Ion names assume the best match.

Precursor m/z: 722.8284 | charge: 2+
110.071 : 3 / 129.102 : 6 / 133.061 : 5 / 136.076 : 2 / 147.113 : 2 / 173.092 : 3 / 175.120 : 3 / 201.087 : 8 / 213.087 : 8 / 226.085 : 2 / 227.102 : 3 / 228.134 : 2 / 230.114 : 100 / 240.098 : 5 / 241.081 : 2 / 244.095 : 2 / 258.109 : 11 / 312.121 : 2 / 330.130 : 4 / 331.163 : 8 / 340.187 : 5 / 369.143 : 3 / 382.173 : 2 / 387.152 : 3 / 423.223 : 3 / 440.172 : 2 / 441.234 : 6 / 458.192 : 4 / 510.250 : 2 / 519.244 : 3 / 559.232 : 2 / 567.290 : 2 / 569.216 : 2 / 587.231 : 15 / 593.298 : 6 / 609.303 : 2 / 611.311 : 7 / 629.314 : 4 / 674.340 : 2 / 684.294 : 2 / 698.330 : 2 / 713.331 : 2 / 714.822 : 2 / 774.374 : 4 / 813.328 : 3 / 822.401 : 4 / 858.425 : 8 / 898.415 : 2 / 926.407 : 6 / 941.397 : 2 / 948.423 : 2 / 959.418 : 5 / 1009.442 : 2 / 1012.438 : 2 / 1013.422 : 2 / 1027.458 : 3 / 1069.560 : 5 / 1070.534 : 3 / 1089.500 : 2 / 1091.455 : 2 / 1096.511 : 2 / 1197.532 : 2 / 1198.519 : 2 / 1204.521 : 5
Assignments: 133.061: y1, 230.114: y2, 331.163: y3, 519.244: y5, 858.425: y8, 201.087: b2, 330.130: b3, 458.192: b4, 587.231: b5, 684.294: b6, 813.328: b7, 926.407: b8, 1027.458: b9, 213.087: y2-NH3, 312.121: b3-H2O, 440.172: b4-H2O, 569.216: b5-H2O, 1009.442: b9-H2O, 1197.532: b11-H2O, 1198.519: b11-NH3, 173.092: a2, 898.415: a8, 227.102: EP internal, 240.098: EQ-H2O internal, 258.109: EQ internal, 340.187: PEL internal, 369.143: EEQ-H2O internal, 387.152: EEQ internal, 441.234: PELT internal, 629.314: PELTST internal
Putative peptide: AEEQEPELTSTPN
Estimated probability: 99%
Modifications: none
Monoisotopic mass: 1443.6365 Da
Precursor mass error: +4.0 ppm
Share of listed intensity explained: 70%
Bonds covered: 11 of 12
Taxon: Mus musculus
Observed mass: 1443.642 Da
Cleavage: one end was not made by the enzyme
Residues the ladder does not order: A1-E2

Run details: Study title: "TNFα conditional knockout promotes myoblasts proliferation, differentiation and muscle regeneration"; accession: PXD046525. The biological source of the sample is Mus musculus. Recorded for this sample: material: primary myoblasts; genotype: floxed control (Tnf flox); time: 2 days differentiation; extract: cytoplasmic protein fraction. Digestion enzyme: trypsin. Measured on Orbitrap Exploris 480 (HCD).